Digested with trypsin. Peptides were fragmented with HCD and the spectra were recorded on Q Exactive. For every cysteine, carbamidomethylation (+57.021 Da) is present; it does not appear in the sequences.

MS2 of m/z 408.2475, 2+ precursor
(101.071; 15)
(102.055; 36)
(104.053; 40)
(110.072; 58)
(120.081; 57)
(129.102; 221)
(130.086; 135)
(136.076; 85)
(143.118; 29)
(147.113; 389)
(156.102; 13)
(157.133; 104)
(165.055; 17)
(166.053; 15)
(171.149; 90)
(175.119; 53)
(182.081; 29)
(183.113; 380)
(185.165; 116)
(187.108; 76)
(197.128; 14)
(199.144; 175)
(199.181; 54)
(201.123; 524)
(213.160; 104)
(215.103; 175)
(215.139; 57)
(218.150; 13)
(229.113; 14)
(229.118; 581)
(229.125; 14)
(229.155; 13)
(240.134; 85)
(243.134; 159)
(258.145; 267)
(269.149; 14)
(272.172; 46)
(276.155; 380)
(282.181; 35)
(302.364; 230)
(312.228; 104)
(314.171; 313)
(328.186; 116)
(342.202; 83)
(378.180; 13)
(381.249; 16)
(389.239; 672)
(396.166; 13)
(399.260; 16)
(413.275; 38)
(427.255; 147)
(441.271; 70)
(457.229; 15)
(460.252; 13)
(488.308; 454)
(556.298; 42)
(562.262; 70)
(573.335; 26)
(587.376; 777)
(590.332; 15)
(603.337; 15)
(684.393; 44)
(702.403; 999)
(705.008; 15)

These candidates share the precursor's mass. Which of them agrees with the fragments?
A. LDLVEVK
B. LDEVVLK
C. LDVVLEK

C - LDVVLEK. Count of matched b and y ions: 6 for A, 6 for B and 9 for C.

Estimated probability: 0.99
Explained peaks: 702.403 -> y6 | 587.376 -> y5 | 389.239 -> y3 | 229.118 -> b2 | 201.123 -> a2 | 488.308 -> y4 | 147.113 -> y1 | 276.155 -> y2 | 314.171 -> int. DVV | 258.145 -> y2-18 | 129.102 -> y1-18 | 215.103 -> int. DV | 199.144 -> int. VV | 243.134 -> int. LE | 427.255 -> b4 | 130.086 -> y1-17 | 328.186 -> b3 | 185.165 -> int. VL-28 | 312.228 -> int. VVL | 213.160 -> int. VL | 171.149 -> int. VV-28 | 342.202 -> int. VLE | 187.108 -> int. DV-28 | 441.271 -> int. VVLE | 215.139 -> int. LE-28 | 684.393 -> y6-18 | 102.055 -> E immonium | 399.260 -> a4